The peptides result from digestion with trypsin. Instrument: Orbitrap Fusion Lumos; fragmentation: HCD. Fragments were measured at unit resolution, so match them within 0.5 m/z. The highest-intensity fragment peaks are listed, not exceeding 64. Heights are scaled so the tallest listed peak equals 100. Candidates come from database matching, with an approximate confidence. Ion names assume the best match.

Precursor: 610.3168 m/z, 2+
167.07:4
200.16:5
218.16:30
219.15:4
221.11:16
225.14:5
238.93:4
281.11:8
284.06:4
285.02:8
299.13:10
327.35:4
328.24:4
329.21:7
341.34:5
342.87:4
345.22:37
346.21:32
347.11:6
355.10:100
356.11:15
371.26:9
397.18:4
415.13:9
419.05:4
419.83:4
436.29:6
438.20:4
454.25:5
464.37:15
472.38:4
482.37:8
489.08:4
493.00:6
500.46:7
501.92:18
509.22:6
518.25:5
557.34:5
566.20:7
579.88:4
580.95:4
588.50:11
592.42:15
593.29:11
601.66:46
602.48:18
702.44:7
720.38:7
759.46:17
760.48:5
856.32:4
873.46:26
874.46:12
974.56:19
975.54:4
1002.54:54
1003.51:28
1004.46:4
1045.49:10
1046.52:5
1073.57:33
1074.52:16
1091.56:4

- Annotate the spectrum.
  1002.54 b_9; 601.66 p-H2O++; 1073.57 b_10; 218.16 y_2; 1003.51 b_9 iso1; 873.46 b_8; 974.56 a_9; 501.92 b_9++; 759.46 b_7; 1074.52 b_10 iso1; 874.46 b_8 iso1; 1045.49 y_10-H2O or a_10; 371.26 b_3; 482.37 b_4-H2O; 329.21 y_3-H2O; 720.38 y_7; 760.48 b_7 iso1; 518.25 y_5; 200.16 y_2-H2O; 472.38 a_4

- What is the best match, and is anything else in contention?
  RITETTGNEAK
Estimated confidence: 0.99

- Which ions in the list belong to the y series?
  y2, y5 and y7.

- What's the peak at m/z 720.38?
  m/z 720.38 represents y_7, namely the last 7 residues (TTGNEAK), charge 1+.